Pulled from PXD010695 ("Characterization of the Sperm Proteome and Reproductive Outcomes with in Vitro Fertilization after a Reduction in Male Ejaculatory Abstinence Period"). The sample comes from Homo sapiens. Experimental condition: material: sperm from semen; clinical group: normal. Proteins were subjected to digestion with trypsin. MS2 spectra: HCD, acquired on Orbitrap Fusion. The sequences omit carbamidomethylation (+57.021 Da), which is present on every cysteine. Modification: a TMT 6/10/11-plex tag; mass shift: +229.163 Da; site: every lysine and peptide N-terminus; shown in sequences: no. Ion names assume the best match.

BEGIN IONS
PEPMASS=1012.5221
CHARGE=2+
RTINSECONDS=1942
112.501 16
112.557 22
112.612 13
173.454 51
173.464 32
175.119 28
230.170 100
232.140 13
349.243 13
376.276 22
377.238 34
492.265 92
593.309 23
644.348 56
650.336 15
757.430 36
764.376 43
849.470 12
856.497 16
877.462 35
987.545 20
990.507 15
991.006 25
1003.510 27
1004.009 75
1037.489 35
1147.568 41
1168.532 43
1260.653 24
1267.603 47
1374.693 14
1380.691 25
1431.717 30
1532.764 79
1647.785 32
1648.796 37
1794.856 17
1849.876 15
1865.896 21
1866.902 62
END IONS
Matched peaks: y(1) +R at 175.119, y(2) +G at 232.140, y(7) at 644.348, y(8) +I at 757.430, y(9) +V at 856.497, y(10) +M at 987.545, y(11) +C at 1147.568, y(12) +L at 1260.653, y(13) +N at 1374.693, y(14) +G at 1431.717, y(15) +T at 1532.764, y(16) +D at 1647.785, b(1) +F at 377.238, b(2) +D at 492.265, b(3) +T at 593.309, b(4) +G at 650.336, b(5) +N at 764.376, b(6) +L at 877.462, b(7) +C at 1037.489, b(8) +M at 1168.532, b(9) +V at 1267.603, b(10) +I at 1380.691, a(1) at 349.243, a(6) at 849.470, precursor-H2O^2 at 1003.510, precursor-NH3^2 at 1004.009, intact tag at 230.170, y(16)+i at 1648.796
Best match: FDTGNLCMVIGGANLGR (almost certain)
Formula: C83[13C]4H143N24[15N]O26S2 | Calculated mass: 2023.0182 Da | Bonds covered: 12 of 16 | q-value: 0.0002 | Taxon: Homo sapiens